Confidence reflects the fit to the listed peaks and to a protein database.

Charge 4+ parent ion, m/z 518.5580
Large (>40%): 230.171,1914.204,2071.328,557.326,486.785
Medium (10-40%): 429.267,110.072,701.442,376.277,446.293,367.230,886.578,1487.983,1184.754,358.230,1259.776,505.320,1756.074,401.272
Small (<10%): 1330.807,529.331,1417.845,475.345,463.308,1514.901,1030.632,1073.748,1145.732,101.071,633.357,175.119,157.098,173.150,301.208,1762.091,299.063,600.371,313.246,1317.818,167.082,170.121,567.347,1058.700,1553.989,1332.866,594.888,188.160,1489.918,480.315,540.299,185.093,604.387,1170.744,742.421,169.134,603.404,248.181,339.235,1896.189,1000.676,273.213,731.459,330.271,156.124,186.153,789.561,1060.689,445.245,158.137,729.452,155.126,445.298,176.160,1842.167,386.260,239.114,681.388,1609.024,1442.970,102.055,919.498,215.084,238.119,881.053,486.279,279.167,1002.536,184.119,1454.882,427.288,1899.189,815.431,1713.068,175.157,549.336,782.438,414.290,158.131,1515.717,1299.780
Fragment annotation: 101.071 immonium Q; 102.055 immonium E; 230.171 whole tag; 273.213 a1; 301.208 b1; 358.230 b2; 376.277 y1; 401.272 a3; 429.267 b3; 505.320 y2; 529.331 a4; 540.299 b4-NH3; 557.326 b4; 604.387 y3; 701.442 y4; 1058.700 y5; 1145.732 y6; 1259.776 y7; 1330.807 y8; 1417.845 y9; 1514.901 y10
ID: (tmt)-AGAQPSANSK(tmt)PVEK(tmt) - 0.99
Modifications: a TMT 6/10/11-plex tag on the N-terminus, a TMT 6/10/11-plex tag on K10 and a TMT 6/10/11-plex tag on K14
Elemental formula: C82[13C]12H158N21[15N]3O27
Error: -0.6 ppm
Explained intensity: 38%
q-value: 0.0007
Taxon: Homo sapiens
Order not fixed by the main ion series: none

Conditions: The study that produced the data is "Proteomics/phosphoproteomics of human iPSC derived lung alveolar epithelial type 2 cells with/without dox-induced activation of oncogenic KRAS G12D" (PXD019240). Species: Homo sapiens. Experimental condition: strain: iPSC line with NKX2-1 GFP and SFTPC tdTomato reporters; material: iPSC-derived alveolar epithelial type 2 cells; genotype: doxycycline-inducible KRAS G12D in AAVS1; extract: whole proteome; tmt mix: doxycycline vs vehicle. Proteins were subjected to digestion with trypsin. The experiment used Q Exactive HF-X as its mass spectrometer. Where isotope peaks gave a fragment's charge, it was converted to its singly charged m/z.